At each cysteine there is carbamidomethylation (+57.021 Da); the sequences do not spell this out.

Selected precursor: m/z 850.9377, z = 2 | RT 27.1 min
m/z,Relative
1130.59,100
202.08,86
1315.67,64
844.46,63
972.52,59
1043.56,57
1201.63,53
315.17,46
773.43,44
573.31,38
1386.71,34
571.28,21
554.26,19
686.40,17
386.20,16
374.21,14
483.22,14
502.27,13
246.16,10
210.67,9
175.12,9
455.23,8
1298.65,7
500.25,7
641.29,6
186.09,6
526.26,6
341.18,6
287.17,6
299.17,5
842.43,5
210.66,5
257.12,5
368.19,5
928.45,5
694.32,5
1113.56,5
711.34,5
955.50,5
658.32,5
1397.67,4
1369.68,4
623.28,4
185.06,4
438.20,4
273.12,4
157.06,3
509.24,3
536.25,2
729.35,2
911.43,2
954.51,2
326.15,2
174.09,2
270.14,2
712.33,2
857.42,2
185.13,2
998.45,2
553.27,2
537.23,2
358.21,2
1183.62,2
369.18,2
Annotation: 175.12 (y1+ +R) | 246.16 (y2+ +A) | 374.21 (y3+ +Q) | 502.27 (y4+ +Q) | 573.31 (y5+ +A) | 686.40 (y6+ +I) | 773.43 (y7+ +S) | 844.46 (y8+ +A) | 972.52 (y9+ +Q) | 1043.56 (y10+ +A) | 1130.59 (y11+ +S) | 1201.63 (y12+ +A) | 1315.67 (y13+ +N) | 1386.71 (y14+ +A) | 202.08 (b2+ +SN) | 315.17 (b3+ +I) | 386.20 (b4+ +A) | 500.25 (b5+ +N) | 571.28 (b6+ +A) | 658.32 (b7+ +S) | 729.35 (b8+ +A) | 857.42 (b9+ +Q) | 928.45 (b10+ +A) | 954.51 (y9-H2O+) | 955.50 (y9-NH3+) | 1113.56 (y11-NH3+) | 1183.62 (y12-H2O+) | 1298.65 (y13-NH3+) | 1369.68 (y14-NH3+) | 185.06 (b2-NH3+) | 368.19 (b4-H2O+) | 369.18 (b4-NH3+) | 483.22 (b5-NH3+) | 553.27 (b6-H2O+) | 554.26 (b6-NH3+) | 641.29 (b7-NH3+) | 711.34 (b8-H2O+) | 712.33 (b8-NH3+) | 911.43 (b10-NH3+) | 998.45 (b11-NH3+) | 174.09 (a2+) | 287.17 (a3+) | 358.21 (a4+) | 842.43 (prec-NH3++) | 185.13 (internal IA) | 186.09 (internal AN) | 257.12 (internal QQ) | 273.12 (internal NAS) | 299.17 (internal NIA)
Assignment: SNIANASAQASIAQQAR
Confidence in the match: firm, 99%
Also possible: none close
Mods: none | Molecular formula: C68H117N25O26 | Theoretical neutral mass: 1699.8602 Da | Mass error: +0.4 ppm | Backbone bonds with an ion: 15 of 16 | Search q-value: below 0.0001 | Organism: Cupriavidus necator

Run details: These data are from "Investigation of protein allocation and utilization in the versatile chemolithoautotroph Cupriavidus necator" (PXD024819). The specimen is from Cupriavidus necator H16. Protease: trypsin. Acquisition details: instrument Q Exactive HF, fragmentation HCD.